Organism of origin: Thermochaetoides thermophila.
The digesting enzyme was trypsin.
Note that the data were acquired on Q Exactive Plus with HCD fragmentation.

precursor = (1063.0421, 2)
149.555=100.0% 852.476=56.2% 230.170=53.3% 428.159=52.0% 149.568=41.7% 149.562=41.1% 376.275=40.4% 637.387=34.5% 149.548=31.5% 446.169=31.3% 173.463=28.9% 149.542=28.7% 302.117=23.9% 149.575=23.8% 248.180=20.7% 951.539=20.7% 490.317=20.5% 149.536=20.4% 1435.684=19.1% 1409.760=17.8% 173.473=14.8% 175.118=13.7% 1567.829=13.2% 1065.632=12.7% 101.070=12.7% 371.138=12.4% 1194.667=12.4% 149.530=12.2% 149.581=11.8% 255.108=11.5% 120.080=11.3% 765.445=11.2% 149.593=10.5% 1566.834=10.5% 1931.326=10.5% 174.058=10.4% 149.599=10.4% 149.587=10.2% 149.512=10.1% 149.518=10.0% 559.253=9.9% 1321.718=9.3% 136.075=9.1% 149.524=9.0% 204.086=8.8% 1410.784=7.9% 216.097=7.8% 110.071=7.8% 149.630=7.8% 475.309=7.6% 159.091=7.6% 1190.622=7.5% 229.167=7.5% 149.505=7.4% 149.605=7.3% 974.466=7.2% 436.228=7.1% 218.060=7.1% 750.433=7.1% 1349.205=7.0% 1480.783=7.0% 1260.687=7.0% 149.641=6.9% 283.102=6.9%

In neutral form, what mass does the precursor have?
2124.070 Da, where the mass equals 2 times (m/z − 1.00728).

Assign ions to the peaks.
376.275: y(1)+ +K[TMT6plex]
490.317: y(2)+ +N
637.387: y(3)+ +F
765.445: y(4)+ +Q
852.476: y(5)+ +S
951.539: y(6)+ +V
1321.718: y(9)+ +QEL
1566.834: y(12)+ +SAS
174.058: b(1)+ +[Acetyl]-M
302.117: b(2)+ +Q
446.169: b(4)+ +SG
559.253: b(5)+ +I
371.138: b(3)-H2O+
428.159: b(4)-H2O+
101.070: imm Q
120.080: imm F
230.170: cleaved tag
1567.829: y(12)+ 13C

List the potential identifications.
[Acetyl]-MQSGISASQELVSQFNK[TMT6plex]
Chance of being right: 99%
Other contenders: none in contention

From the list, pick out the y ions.
y1, y2, y3, y4, y5, y6, y9 and y12.

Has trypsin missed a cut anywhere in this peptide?
Zero missed sites.

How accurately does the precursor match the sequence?
The calculated value is m/z 1063.0435, and the resulting error is -1.3 ppm.